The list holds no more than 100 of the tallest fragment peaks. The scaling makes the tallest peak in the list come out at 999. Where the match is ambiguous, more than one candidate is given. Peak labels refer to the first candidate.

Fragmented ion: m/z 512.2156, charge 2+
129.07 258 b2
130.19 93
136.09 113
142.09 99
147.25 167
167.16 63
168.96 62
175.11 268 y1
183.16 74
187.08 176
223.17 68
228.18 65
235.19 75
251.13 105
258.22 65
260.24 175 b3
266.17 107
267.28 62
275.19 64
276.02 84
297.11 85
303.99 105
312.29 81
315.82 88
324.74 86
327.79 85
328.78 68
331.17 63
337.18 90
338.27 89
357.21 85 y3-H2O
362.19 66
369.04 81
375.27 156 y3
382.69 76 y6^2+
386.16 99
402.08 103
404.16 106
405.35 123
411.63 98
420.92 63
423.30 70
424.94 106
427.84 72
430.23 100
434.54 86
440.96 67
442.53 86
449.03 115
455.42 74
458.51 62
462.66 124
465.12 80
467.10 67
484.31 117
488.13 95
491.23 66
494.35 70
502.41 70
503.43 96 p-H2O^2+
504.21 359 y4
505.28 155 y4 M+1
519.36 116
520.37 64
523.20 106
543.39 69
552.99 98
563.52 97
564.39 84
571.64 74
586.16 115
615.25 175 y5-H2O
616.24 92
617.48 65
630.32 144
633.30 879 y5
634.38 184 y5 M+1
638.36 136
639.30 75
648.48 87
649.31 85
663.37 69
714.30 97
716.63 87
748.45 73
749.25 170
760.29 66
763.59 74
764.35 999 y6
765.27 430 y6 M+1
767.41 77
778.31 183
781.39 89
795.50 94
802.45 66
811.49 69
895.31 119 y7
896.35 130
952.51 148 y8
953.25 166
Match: AGMMEEAER (99%)
PTMs: none
Molecular formula: C39H66N12O16S2
Bond coverage: 7 of 8
Neutral mass: 1022.417 Da

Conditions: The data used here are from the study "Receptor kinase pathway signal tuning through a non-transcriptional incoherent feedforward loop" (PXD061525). This one is from Arabidopsis thaliana. The study asks how CLE45 peptide signalling through the receptor kinase BAM3 regulates its downstream effector MAKR5 in Arabidopsis vascular development. MAKR5-GFP was immunoprecipitated from wild-type or bam3-2 backgrounds after mock or CLE45 treatment in three experiments (roots, seedlings, VISUAL-assay cotyledons). Interactors and MAKR5 phosphorylation were analysed by LC-MS/MS. Conditions of this sample: treatment: CLE45 peptide; material: roots; dose: 20 nM; time: 3 h treatment; extract: anti-GFP immunoprecipitate, gel lane 15-250 kDa. The peptides come from proteins digested with trypsin. For these measurements the instrument was Orbitrap Fusion. Fragment m/z values are accurate only to about 0.5.